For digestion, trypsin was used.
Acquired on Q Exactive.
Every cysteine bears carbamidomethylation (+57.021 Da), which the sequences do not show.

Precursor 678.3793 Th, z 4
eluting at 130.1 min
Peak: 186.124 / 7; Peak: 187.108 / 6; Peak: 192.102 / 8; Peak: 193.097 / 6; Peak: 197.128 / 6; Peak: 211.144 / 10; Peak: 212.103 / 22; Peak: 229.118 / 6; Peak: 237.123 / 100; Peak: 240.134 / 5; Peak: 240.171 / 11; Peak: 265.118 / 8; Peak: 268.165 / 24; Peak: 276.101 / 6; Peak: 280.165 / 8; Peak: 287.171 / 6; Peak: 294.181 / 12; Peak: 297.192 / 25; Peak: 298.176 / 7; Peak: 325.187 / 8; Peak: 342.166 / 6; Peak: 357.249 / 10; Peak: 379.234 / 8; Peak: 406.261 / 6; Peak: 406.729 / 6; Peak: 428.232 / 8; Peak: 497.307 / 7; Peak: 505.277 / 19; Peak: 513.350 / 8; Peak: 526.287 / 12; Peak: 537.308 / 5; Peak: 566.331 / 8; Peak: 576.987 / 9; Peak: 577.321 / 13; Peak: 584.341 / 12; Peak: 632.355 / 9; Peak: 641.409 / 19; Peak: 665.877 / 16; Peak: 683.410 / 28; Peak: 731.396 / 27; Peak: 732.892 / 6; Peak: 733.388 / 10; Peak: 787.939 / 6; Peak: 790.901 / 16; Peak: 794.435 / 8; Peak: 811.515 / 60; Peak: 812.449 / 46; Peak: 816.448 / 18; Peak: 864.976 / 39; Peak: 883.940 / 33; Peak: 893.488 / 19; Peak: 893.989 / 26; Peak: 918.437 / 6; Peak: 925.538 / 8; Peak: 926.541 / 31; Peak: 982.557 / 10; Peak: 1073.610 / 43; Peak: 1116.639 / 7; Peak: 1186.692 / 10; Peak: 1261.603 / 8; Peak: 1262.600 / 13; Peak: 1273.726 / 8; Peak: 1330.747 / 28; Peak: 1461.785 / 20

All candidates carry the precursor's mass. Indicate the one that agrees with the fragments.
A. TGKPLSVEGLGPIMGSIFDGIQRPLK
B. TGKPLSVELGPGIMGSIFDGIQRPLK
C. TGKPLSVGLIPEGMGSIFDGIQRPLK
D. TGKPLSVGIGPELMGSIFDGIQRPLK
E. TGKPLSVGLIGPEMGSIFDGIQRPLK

Best fit: B

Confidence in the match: very high, 99%
Ion assignments: 186.124 (internal-GK); 187.108 (internal-SV); 211.144 (internal-PL); 212.103 (internal-GPG); 229.118 (internal-VE); 268.165 (internal-LGP); 276.101 (internal-MGS); 280.165 (internal-PLS-H2O); 287.171 (b3); 298.176 (internal-PLS); 325.187 (internal-LGPG); 357.249 (y3); 406.261 (y7 2+); 406.729 (b8 2+); 497.307 (b5); 513.350 (y4); 526.287 (internal-PLSVE); 537.308 (y9 2+); 566.331 (b6-H2O); 576.987 (y16 3+); 577.321 (y16 3+ M+1); 584.341 (b6); 641.409 (y5); 665.877 (y12 2+); 683.410 (b7); 731.396 (y13 2+); 787.939 (y14 2+); 794.435 (b8-H2O); 811.515 (y7); 812.449 (b8); 816.448 (y15 2+); 864.976 (y16 2+); 893.488 (y17 2+); 893.989 (y17 2+ M+1); 925.538 (b9); 926.541 (y8); 982.557 (b10); 1073.610 (y9); 1186.692 (y10); 1273.726 (y11); 1330.747 (y12); 1461.785 (y13)